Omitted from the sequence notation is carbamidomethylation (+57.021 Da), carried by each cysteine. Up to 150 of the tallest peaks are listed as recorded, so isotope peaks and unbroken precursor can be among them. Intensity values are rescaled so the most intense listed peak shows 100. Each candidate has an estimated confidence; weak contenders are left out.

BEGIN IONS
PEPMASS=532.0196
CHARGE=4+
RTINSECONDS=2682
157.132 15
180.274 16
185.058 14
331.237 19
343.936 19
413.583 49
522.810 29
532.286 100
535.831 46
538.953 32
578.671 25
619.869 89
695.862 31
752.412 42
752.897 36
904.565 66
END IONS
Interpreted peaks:
331.237 y3
695.862 y12++
752.412 y13++
Peptide matches:
* DNYTQLVEHHEESIVLAK (0.60)
* another sequence or form (0.40)
Neutral mass: 2124.049 Da

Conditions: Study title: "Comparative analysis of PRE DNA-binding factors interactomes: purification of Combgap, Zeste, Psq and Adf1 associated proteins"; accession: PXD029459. The sample material stems from Drosophila melanogaster. Sample details: strain: S2 cells; material: nuclear extract; extract: immunoprecipitation eluate. The protease here was trypsin. Mass spectrometer: Orbitrap Fusion Lumos.